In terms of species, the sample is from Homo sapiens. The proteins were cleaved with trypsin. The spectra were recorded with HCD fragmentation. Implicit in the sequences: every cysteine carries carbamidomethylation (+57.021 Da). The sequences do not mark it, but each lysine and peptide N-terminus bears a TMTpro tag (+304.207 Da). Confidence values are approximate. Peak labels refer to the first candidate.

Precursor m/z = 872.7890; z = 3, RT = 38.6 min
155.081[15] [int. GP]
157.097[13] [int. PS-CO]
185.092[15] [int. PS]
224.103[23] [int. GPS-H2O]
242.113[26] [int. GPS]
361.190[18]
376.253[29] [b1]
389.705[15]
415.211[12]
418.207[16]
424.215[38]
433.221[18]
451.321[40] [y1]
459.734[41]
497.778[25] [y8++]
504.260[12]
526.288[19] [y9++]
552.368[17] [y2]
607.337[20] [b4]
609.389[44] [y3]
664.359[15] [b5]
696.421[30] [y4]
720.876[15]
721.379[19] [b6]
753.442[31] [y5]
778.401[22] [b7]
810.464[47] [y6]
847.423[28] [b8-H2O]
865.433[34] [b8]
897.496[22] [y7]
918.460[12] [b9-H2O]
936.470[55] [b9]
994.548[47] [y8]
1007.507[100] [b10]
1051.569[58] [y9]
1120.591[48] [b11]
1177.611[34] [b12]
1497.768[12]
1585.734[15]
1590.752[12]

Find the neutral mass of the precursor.
From (m/z − 1.00728) × 3 we get 2615.345 Da.

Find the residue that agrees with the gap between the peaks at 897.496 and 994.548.
The residue mass of proline (P) is 97.053, which matches the gap of 97.052.

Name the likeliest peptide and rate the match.
ASGSGGGSAALGPSGFGPSGGSGTK [0.99]